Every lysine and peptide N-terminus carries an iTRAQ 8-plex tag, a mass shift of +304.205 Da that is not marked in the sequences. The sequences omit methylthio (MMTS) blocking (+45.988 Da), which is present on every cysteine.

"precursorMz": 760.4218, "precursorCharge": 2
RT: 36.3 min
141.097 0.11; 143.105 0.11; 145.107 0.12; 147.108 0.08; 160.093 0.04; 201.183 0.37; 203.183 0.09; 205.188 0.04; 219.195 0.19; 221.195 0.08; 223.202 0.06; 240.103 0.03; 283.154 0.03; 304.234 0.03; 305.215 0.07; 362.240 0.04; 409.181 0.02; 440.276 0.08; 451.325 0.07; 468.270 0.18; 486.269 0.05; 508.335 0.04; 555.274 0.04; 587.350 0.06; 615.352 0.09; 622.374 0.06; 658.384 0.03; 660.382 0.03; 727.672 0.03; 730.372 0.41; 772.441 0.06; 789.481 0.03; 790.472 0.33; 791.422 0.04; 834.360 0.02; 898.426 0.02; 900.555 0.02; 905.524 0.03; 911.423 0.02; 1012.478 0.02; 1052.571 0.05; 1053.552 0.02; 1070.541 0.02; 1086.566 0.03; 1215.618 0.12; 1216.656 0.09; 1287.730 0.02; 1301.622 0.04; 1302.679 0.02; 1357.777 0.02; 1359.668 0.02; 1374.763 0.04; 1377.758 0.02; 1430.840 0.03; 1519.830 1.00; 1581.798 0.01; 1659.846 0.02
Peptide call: YFDPANGK (99%)
PTMs: only the fixed ones | Chemical formula: C56[13C]14H106N16[15N]2O19 | Error: -0.1 ppm | Bonds covered: 6 of 7 | From protein: Elongation factor 2 (EEF2, P13639) | Location: 265-272 | Neutral mass: 1518.829 Da | Order not fixed by the main ion series: P4-A5
Marked peaks:
y1: 451.325
y2: 508.335
y3: 622.374
y5: 790.472
y7: 1052.571
b1: 468.270
b2: 615.352
b3: 730.372
a1: 440.276
a2: 587.350
precursor: 1519.830
intact tag: 305.215

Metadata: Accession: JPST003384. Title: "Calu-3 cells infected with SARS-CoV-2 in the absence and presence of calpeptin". The sample originates from Homo sapiens. Recorded for this sample: strain: Calu-3; material: cells. Digestion: trypsin. The mass spectrometer was TripleTOF 5600.